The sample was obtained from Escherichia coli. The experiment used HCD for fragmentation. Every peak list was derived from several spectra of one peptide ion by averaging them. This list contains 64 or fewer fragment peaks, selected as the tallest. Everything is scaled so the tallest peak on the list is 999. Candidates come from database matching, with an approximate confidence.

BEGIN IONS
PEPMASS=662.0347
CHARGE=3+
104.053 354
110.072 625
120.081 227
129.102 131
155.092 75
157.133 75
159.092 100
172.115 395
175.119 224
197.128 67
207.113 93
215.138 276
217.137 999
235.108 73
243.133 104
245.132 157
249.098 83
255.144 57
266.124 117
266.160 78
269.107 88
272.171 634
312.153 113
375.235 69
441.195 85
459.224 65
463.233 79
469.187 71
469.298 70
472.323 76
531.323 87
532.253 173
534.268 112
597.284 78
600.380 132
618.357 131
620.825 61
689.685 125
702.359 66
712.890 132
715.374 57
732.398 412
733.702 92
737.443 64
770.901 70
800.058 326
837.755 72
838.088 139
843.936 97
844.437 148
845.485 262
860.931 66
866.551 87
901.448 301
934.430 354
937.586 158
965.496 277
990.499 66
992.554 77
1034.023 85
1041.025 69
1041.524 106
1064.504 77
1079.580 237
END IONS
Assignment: KIVLALGGNALGDDLAGQMK
Est. probability: 0.90
Mods: none | Protein match: Carbamate kinase-like protein YqeA (yqeA, Q46807) | Position in protein: 4-23 | Species: Escherichia coli | Order taken from the database: K1-N9, G12-L15, G17-K20
Fragment ions:
104.05,immonium M
129.10,y1-18
463.23,y4
469.30,b10^2
534.27,y5
866.55,b9
934.43,y9
937.59,b10
992.55,precursor^2